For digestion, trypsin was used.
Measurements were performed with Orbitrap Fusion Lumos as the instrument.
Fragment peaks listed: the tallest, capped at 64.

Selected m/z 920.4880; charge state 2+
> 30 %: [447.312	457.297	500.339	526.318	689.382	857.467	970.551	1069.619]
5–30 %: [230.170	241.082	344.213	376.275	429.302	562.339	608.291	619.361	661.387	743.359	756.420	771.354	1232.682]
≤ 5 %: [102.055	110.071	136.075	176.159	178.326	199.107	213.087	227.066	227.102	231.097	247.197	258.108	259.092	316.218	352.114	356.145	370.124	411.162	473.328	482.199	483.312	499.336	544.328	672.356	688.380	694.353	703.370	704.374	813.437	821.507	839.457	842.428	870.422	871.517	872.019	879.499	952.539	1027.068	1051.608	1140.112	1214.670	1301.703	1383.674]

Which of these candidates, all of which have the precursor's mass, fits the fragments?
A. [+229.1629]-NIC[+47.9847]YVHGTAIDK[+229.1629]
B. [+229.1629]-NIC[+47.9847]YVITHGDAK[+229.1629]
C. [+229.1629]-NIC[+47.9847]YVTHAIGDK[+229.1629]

[+229.1629]-NIC[+47.9847]YVITHGDAK[+229.1629] (B).

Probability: 90%
Interpreted peaks: y1 at 376.275; y2 at 447.312; y3 at 562.339; y4 at 619.361; y5 at 756.420; y6 at 857.467; y7 at 970.551; y8 at 1069.619; y9 at 1232.682; y10 at 1383.674; b1 at 344.213; b2 at 457.297; b3 at 608.291; b4 at 771.354; b5 at 870.422; y3-H2O at 544.328; y6-H2O at 839.457; y7-H2O at 952.539; y8-H2O at 1051.608; y9-H2O at 1214.670; a1 at 316.218; a2 at 429.302; a4 at 743.359; a5 at 842.428; int(THGD) at 411.162; imm(H) at 110.071; imm(Y) at 136.075; tag ion at 230.170